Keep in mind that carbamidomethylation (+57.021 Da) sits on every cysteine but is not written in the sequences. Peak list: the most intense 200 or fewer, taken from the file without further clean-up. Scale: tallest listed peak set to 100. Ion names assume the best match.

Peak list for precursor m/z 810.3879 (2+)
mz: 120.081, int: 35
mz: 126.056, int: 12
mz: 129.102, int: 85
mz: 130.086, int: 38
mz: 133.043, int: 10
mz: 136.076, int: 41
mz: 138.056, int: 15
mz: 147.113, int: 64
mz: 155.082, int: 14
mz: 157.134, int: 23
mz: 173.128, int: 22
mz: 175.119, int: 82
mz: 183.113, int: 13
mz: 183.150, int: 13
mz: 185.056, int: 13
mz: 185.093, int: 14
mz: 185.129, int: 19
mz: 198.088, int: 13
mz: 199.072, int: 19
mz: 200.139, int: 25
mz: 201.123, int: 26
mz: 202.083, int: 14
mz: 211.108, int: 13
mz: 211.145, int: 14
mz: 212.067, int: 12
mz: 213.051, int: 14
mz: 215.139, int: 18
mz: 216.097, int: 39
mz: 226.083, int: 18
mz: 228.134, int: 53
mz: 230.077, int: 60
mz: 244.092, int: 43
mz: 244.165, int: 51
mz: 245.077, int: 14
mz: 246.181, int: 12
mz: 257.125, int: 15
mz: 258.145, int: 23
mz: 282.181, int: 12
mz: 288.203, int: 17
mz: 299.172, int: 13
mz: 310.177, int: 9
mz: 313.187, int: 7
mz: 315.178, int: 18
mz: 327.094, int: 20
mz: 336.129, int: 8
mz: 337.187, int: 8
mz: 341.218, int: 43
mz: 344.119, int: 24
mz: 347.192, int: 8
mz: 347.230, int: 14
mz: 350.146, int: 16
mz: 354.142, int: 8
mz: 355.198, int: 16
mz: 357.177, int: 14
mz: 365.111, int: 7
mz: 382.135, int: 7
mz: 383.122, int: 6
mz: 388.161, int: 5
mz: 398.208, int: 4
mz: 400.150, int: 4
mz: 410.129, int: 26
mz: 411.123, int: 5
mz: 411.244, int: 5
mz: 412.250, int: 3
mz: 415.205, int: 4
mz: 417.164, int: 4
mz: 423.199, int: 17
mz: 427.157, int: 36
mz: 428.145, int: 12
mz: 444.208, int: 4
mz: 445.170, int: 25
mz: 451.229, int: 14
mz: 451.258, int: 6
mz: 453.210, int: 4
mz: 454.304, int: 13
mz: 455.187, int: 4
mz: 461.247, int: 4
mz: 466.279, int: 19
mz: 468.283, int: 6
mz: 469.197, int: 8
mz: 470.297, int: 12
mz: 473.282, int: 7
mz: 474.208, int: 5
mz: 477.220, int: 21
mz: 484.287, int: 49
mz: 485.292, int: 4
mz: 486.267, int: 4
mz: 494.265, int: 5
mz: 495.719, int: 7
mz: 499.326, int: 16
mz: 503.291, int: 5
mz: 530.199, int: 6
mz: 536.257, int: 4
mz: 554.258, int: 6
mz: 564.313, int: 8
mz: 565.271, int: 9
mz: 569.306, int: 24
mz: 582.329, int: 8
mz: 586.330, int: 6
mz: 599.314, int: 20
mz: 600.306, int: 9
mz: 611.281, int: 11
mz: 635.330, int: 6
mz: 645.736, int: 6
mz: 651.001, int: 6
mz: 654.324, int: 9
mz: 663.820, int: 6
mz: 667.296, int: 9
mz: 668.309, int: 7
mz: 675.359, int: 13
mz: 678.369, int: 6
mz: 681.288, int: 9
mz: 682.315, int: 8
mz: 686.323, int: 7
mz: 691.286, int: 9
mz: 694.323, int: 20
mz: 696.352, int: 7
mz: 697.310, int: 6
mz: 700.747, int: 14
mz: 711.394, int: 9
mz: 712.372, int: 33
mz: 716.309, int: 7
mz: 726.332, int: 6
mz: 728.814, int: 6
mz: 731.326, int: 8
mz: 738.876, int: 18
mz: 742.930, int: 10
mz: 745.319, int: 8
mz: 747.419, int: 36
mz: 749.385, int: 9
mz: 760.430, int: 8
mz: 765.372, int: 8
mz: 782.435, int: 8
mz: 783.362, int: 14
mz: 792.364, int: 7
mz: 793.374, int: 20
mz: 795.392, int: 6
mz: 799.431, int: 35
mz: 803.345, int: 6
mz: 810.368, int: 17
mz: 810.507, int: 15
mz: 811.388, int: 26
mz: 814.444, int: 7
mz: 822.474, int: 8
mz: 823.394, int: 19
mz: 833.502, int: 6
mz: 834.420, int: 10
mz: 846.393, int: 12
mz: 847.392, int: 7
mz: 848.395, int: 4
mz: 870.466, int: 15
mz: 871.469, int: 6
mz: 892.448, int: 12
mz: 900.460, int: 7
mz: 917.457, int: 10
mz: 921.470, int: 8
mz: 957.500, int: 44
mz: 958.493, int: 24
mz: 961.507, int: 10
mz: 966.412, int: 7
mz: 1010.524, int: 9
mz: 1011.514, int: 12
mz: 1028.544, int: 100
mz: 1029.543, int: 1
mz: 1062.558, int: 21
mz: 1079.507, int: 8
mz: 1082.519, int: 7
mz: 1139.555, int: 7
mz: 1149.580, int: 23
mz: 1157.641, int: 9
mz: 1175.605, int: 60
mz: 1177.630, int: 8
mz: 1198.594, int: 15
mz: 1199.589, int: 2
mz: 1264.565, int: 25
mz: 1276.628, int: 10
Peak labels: y(1) +K at 147.113; y(2) +V at 246.181; y(3) +T at 347.230; y(4) +H at 484.287; y(5) +D at 599.314; y(7) +SL at 799.431; y(8) +A at 870.466; y(9) +S at 957.500; y(10) +A at 1028.544; y(11) +F at 1175.605; b(2) +DN at 230.077; b(3) +N at 344.119; b(4) +T at 445.170; y(1)-H2O at 129.102; y(1)-NH3 at 130.086; y(4)-H2O at 466.279; y(10)-H2O at 1010.524; y(10)-NH3 at 1011.514; b(2)-H2O at 212.067; b(2)-NH3 at 213.051; b(3)-NH3 at 327.094; b(4)-H2O at 427.157; b(4)-NH3 at 428.145; b(14)-NH3^2+ at 728.814; a(2) at 202.083; internal-DHT-H2O at 336.129; internal-DHT at 354.142; internal-SLDH at 453.210; F immonium at 120.081; y(4) M+1 at 485.292; y(8) M+1 at 871.469; y(10) M+1 at 1029.543
Peptide call: DNNTFASASLDHTVK (99%)
Mods: none; Calculated mass: 1618.7587 Da; Precursor mass error: +1.6 ppm; Cleavages seen: 12 of 14; Order not shown by the fragments: D1-N2, S9-L10

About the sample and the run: Species of origin: Schistosoma mansoni. Adult worms perfused from mice at 45 days, fixed in RNAlater, microdissected; sonicated, RapiGest denaturation, reduction/alkylation, trypsin digestion; nano-LC-MS/MS DDA on Q Exactive HF, Orbitrap Fusion (CID/HCD) or Q Exactive (geLC). Digestion enzyme: trypsin.